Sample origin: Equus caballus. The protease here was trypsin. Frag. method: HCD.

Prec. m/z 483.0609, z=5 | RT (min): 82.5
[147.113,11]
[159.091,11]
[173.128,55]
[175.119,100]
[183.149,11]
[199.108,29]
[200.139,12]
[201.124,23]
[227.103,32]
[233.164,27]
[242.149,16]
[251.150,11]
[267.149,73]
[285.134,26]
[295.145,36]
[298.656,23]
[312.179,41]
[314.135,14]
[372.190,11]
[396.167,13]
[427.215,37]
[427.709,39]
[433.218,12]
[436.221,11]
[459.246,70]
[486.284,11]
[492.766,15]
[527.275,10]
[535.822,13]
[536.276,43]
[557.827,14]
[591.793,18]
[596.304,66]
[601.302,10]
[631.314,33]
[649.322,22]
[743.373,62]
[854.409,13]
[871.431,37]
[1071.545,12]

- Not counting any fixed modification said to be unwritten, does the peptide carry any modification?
  None to report.

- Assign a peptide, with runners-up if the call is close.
  FFIHKIQVTPESLQFHFHR
Match confidence: secure
Next best: -

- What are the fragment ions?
  175.119 -> y1, 267.149 -> a2, 459.246 -> y3, 596.304 -> y4, 743.373 -> y5, 173.128 -> int VT-CO, 536.276 -> y8++, 312.179 -> y2, 427.709 -> y6-NH3++, 427.215 -> int VTPE, 871.431 -> y6, 295.145 -> b2, 227.103 -> int PE, 199.108 -> int TP, 285.134 -> int FH, 298.656 -> y4++, 201.124 -> int VT, 649.322 -> y10++, 591.793 -> y9-H2O++, 242.149 -> int IQ, 492.766 -> y7++, 314.135 -> int PES, 557.827 -> b9++, 854.409 -> y6-NH3, 433.218 -> y10+++, 1071.545 -> y8, 372.190 -> y5++, 251.150 -> int IH, 436.221 -> y6++, 527.275 -> b4-H2O

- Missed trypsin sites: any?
  It contains 1, located after K5.

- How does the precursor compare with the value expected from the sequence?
  The theoretical value, m/z 483.0612, yields a relative error of -0.7 ppm.